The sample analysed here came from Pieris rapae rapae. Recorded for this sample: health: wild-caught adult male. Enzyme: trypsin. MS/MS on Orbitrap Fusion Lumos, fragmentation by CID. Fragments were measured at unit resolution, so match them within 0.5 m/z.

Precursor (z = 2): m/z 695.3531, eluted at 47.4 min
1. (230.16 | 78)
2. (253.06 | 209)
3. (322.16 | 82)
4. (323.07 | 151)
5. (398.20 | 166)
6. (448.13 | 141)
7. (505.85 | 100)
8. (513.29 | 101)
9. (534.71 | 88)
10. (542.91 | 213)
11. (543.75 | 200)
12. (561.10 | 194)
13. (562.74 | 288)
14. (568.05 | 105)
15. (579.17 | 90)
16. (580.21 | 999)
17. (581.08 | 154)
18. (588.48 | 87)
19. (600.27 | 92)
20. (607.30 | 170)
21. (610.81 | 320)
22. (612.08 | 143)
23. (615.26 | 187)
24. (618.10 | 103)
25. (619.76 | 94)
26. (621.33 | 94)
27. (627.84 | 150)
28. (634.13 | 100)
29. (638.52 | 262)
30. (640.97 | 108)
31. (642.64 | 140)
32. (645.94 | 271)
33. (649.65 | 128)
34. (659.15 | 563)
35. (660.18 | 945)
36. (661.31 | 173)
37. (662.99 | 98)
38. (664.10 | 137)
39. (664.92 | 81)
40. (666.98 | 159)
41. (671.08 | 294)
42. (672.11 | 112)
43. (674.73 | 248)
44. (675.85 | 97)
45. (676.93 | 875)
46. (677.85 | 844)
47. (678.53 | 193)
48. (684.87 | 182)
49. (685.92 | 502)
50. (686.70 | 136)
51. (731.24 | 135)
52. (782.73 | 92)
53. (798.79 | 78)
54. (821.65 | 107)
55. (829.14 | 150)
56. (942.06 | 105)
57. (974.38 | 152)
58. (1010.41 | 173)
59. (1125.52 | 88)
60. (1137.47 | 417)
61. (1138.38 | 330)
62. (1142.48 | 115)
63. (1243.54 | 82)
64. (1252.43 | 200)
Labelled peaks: y4 (448.13), y5 +I (561.10), y7 +GI (731.24), y10 +GGE (974.38), y11 +Y (1137.47), y12 +D (1252.43), b2 +HD (253.06), b6 (659.15), b8 +GI (829.14), b11 +ITV (1142.48), b12 +T (1243.54), y2-H2O (230.16), prec-H2O²⁺ (685.92), y11 iso1 (1138.38)
Top candidate: HDYGGEGIITVTK
Probability correct: 0.99
Competing matches: none
PTMs: none | Matched intensity: 24% | Measured neutral mass: 1388.692 Da | Order taken from the database: G4-E6, G7-I8, T10-V11